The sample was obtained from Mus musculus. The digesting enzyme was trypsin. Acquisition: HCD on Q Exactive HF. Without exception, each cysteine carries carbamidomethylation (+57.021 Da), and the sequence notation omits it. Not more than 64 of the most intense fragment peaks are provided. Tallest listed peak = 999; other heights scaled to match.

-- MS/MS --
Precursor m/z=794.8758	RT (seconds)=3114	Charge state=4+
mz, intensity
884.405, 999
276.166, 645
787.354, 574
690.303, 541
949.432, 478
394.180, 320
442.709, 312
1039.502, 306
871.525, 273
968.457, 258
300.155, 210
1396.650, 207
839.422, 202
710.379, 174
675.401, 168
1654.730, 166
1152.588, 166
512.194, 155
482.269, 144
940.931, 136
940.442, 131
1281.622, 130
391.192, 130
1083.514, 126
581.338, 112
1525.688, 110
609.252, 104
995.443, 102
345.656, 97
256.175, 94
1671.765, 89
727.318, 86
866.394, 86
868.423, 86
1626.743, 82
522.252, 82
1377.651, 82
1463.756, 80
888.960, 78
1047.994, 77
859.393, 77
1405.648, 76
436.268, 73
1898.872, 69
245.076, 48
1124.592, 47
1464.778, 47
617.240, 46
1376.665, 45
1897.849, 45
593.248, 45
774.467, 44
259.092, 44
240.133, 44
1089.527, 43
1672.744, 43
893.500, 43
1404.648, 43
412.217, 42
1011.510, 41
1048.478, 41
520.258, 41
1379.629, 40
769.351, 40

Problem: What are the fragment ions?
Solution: y2 at 276.166, y3 at 391.192, y5 at 593.248, y6 at 690.303, y6(2+) at 345.656, y7 at 787.354, y7(2+) at 394.180, y8 at 884.405, y8(2+) at 442.709, y10 at 1083.514, b2 at 256.175, b4 at 482.269, b5 at 581.338, b6 at 710.379, b7 at 839.422, b8 at 968.457, b9 at 1039.502, b9(2+) at 520.258, b10 at 1152.588, b11 at 1281.622, b12 at 1396.650, b13 at 1525.688, b14 at 1654.730, b16 at 1897.849, b16(2+) at 949.432, y7-18 at 769.351, y8-18 at 866.394, y9-17 at 995.443, b12-17 at 1379.629, b16-17(2+) at 940.931, a9 at 1011.510, a10 at 1124.592, a14 at 1626.743, internal ED at 245.076, internal EE at 259.092, internal PPSDD at 512.194, internal PPPSDD at 609.252

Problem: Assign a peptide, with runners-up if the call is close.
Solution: RVPEVEEEALEDEEKDPVAQPPPSDDTR, probability 0.99

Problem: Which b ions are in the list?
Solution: b2, b4, b5, b6, b7, b8, b9, b10, b11, b12, b13, b14 and b16.